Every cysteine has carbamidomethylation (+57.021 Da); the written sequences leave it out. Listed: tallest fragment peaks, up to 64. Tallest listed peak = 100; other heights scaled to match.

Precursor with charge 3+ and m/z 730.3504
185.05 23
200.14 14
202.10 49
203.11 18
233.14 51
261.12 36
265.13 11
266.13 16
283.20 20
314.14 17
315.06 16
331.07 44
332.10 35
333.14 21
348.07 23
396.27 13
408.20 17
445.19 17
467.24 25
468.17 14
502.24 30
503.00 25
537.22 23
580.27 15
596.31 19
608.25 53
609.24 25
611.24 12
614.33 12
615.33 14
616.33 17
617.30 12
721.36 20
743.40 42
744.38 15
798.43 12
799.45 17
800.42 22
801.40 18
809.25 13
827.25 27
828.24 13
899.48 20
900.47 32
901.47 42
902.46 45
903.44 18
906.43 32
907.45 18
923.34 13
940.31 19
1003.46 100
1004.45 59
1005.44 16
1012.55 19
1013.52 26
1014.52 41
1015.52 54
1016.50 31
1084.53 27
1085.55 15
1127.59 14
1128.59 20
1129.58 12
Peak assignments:
m/z 283.20: y2 +QK[+8.0142]
m/z 396.27: y3 +I
m/z 467.24: y4 +A
m/z 596.31: y5 +E
m/z 743.40: y6 +F
m/z 906.43: y7 +Y
m/z 1003.46: y8 +P
m/z 502.24: y8^2
m/z 611.24: b5
m/z 827.25: b7 +TD
m/z 940.31: b8 +L
m/z 265.13: y2-H2O
m/z 266.13: y2-NH3
m/z 1084.53: y9-H2O
m/z 809.25: b7-H2O
m/z 923.34: b8-NH3
m/z 744.38: y6+i
m/z 828.24: b7+i
m/z 907.45: y7+i
m/z 1004.45: y8+i
m/z 1085.55: y9-H2O+i
Rank 1: MSNYDTDLFVPYFEAIQK[+8.0142]
Certainty: 99%
Other contenders: none close
Elemental formula: C95[13C]6H145N19[15N]2O31S
Calculated mass: 2188.0278 Da
Precursor error: +0.7 ppm
Protein match: Alanine--tRNA ligase, cytoplasmic (AARS1, P49588)
Organism: Homo sapiens
Residues whose order the peaks leave open: M1-D5, T6-D7, F9-V10, Q17-K18

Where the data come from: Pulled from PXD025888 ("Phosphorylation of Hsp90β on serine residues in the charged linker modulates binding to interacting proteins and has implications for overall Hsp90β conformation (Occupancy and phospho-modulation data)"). The analysed material came from Homo sapiens. Data were collected on Orbitrap Fusion. Low-resolution MS/MS; allow 0.5 m/z on fragment masses.